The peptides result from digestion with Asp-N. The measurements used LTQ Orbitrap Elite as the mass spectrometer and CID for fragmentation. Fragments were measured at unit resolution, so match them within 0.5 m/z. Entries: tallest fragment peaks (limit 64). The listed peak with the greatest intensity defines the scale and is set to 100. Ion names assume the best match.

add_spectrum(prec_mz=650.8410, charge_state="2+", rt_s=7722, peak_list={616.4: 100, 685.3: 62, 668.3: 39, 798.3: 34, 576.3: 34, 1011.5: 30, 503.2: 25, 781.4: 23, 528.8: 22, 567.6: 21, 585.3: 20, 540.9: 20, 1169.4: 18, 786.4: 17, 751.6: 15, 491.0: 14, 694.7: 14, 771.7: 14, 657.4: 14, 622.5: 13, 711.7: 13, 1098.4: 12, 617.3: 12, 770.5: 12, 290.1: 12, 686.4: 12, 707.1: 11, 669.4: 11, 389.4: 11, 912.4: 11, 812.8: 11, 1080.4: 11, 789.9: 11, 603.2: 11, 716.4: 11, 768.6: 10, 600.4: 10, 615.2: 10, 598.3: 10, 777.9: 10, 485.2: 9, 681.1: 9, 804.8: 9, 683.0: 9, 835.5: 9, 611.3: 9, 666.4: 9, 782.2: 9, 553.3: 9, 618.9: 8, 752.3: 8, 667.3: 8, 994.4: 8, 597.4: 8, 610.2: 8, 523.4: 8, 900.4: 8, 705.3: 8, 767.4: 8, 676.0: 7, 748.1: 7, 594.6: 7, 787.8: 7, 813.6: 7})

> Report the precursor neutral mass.
It comes to 1299.667 Da, via (m/z − 1.00728) × 2.

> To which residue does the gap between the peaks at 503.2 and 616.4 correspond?
Subtraction gives 113.2, which matches the residue mass of leucine or isoleucine (L/I) (113.1).

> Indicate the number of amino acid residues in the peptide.
Residues: 13.

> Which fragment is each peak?
mz,ion
290.1,y3
503.2,y5
616.4,y6
786.4,y8
900.4,y9
685.3,b7
798.3,b8
912.4,b9
1011.5,b10
1098.4,b11
485.2,y5-H2O
598.3,y6-H2O
668.3,b7-NH3
781.4,b8-NH3
994.4,b10-NH3
1080.4,b11-H2O
617.3,y6 isotope
669.4,b7-NH3 isotope
686.4,b7 isotope
782.2,b8-NH3 isotope

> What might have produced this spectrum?
DVDANGILNVSAL
Conf.: very high
Could also be: none in contention

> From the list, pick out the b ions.
b7, b8, b9, b10 and b11.